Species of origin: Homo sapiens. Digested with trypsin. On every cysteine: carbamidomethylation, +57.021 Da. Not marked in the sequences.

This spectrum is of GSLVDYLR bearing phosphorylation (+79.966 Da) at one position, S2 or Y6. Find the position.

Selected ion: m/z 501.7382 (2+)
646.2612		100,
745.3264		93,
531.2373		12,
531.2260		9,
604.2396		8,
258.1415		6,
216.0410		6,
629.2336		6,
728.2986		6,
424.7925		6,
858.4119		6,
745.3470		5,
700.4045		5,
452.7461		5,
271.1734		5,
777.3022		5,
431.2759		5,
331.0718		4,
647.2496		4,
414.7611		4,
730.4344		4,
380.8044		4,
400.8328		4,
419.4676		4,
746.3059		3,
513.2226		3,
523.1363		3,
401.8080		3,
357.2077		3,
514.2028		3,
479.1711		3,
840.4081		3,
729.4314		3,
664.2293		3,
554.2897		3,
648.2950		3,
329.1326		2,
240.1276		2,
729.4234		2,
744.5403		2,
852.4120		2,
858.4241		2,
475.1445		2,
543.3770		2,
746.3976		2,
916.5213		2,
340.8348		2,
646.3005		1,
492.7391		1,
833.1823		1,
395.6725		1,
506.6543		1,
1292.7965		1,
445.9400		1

Compatible with y3 at 531.2373, y4 at 646.2612 and y5 at 745.3264: Y6. Not compatible: S2. Result: site Y6, GSLVDY[Phospho]LR.

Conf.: almost certain
Assigned peaks: 646.2612 -> y4; 745.3264 -> y5; 531.2373 -> y3; 258.1415 -> b3; 216.0410 -> Imm-Y(ph); 629.2336 -> y4-NH3; 728.2986 -> y5-NH3; 858.4119 -> y6; 452.7461 -> parent-H3PO4 2+; 271.1734 -> y2-NH3; 513.2226 -> y3-H2O; 357.2077 -> b4; 514.2028 -> y3-NH3; 840.4081 -> y6-H2O; 492.7391 -> parent-H2O 2+